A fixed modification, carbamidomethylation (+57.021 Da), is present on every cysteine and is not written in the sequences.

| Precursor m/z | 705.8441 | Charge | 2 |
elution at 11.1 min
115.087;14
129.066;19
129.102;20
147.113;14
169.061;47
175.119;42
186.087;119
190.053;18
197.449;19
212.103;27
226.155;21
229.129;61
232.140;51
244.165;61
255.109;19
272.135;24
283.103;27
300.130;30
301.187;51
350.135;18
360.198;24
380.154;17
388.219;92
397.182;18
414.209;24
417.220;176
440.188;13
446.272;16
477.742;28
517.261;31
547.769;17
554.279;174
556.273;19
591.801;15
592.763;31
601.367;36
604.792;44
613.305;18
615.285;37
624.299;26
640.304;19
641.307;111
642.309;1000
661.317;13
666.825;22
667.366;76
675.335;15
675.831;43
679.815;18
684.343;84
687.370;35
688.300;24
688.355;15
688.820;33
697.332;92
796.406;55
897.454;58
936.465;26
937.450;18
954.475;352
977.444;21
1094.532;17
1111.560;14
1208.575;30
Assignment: GQNR(cit)GTEIHGQGR (confidence 0.99)
Mods: citrullination on R4; Chemical formula: C55H91N23O21; Precursor error: -1.7 ppm; Intensity explained: 43%; Bonds covered: 11 of 12; Source protein: Cornulin (CRNN, Q9UBG3); Protein positions: 323-335; Taxon: Homo sapiens; Observed mass: 1409.674 Da; Order not shown by the fragments: G1-Q2
Ions assigned:
ion	m/z
y9	954.475
y4	417.220
y5	554.279
b2	186.087
p-NH3^2+	697.332
y6	667.366
y8	897.454
y7	796.406
y2	232.140
b2-NH3	169.061
y11-NH3^2+	604.792
y1	175.119
b6	615.285
y11-NH3	1208.575
b3	300.130
y9^2+	477.742
b3-NH3	283.103
y9-H2O	936.465
a3	272.135
y3	360.198
b9-NH3	977.444
y11^2+	613.305
y9-NH3	937.450
y10-NH3^2+	547.769
y10-NH3	1094.532
y10	1111.560
b4-NH3	440.188

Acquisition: The origin of the sample is Homo sapiens. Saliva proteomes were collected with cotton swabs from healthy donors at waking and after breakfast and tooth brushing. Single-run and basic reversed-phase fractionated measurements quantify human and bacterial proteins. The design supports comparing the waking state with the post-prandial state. Sample conditions: material: saliva; clinical group: healthy; fraction: 6. The data were collected using HCD fragmentation.